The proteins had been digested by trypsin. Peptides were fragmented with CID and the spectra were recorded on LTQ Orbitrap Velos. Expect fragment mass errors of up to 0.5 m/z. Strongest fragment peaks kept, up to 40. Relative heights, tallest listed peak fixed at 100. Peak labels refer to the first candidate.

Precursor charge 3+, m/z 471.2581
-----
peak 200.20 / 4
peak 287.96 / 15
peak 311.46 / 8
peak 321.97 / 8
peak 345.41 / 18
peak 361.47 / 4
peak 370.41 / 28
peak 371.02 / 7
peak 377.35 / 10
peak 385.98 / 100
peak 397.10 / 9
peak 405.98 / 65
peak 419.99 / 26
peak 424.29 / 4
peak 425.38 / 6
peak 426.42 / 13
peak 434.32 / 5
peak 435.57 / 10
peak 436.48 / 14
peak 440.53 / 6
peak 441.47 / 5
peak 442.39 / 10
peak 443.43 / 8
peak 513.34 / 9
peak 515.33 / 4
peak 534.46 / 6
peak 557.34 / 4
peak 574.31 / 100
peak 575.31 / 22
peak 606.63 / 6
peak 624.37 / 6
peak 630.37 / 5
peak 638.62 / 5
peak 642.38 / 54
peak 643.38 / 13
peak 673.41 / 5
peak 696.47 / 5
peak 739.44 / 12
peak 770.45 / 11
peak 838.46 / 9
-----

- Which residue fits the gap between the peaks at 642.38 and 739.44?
  The observed gap, 97.06, agrees with the residue mass of proline (P), 97.05.

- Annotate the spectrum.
  345.41 → y3+ +GLR
574.31 → y5+ +ND
287.96 → y5++
673.41 → y6+ +V
770.45 → y7+ +P
385.98 → y7++
200.20 → b2+ +AK
442.39 → b4+ +LE
513.34 → b5+ +A
642.38 → b6+ +E
321.97 → b6++
739.44 → b7+ +P
370.41 → b7++
838.46 → b8+ +V
419.99 → b8++
534.46 → b10++ +ND
557.34 → y5-NH3+
424.29 → b4-H2O+
624.37 → b6-H2O+
575.31 → y5+ M+1
643.38 → b6+ M+1

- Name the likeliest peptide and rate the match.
  AKLEAEPVNDGLR 0.90

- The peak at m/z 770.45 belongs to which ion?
  That peak, m/z 770.45, is y7+: the last 7 residues (PVNDGLR), charge 1+.

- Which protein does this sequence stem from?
  Imelysin-like domain-containing protein (PP_0913, Q88PD7), residues 271 to 283.

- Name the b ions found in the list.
  b2, b4, b5, b6, b7, b8 and b10.

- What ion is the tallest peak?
  The ion y5+ gives the peak at m/z 574.31; it corresponds to the last 5 residues (NDGLR), charge 1+.